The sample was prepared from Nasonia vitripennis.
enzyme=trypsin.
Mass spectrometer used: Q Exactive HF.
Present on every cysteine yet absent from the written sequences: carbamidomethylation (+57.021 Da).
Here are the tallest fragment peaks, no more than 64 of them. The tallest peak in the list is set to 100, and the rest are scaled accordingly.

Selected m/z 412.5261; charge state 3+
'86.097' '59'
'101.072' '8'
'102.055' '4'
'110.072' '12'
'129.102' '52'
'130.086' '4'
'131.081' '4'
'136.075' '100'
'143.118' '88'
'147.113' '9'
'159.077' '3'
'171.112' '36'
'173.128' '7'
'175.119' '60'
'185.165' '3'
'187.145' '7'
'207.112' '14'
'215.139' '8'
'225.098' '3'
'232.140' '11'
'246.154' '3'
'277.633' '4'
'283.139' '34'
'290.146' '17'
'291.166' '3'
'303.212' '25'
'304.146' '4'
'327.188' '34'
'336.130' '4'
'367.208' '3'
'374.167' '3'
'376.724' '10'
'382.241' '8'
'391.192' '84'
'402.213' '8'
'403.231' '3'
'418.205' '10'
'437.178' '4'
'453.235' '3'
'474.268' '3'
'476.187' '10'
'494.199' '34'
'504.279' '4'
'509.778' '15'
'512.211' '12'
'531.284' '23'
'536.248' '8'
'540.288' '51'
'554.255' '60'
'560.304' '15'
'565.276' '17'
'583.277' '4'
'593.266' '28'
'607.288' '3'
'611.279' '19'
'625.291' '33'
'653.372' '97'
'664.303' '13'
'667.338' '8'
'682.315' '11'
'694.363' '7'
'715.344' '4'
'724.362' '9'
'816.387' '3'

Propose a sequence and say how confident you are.
ESHTGVAYTDR [99%]

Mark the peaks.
{"immonium Y": 136.075, "internal VA-28": 143.118, "y3": 391.192, "y4": 554.255, "y1": 175.119, "internal VA": 171.112, "b5-18": 494.199, "y5": 625.291, "b6-18": 593.266, "b6": 611.279, "y2": 290.146, "b7-18": 664.303, "b5": 512.211, "immonium H": 110.072, "b7": 682.315, "y6": 724.362, "y4-18": 536.248, "b4-18": 437.178, "b3-18": 336.130, "y4^2": 277.633, "a1": 102.055, "internal TG-28": 131.081, "y5-18^2": 304.146, "internal SH": 225.098, "internal TG": 159.077, "y3-17": 374.167, "y5-18": 607.288}

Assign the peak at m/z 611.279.
The ion at m/z 611.279 is b6, corresponding to the first 6 residues (ESHTGV), charge 1+.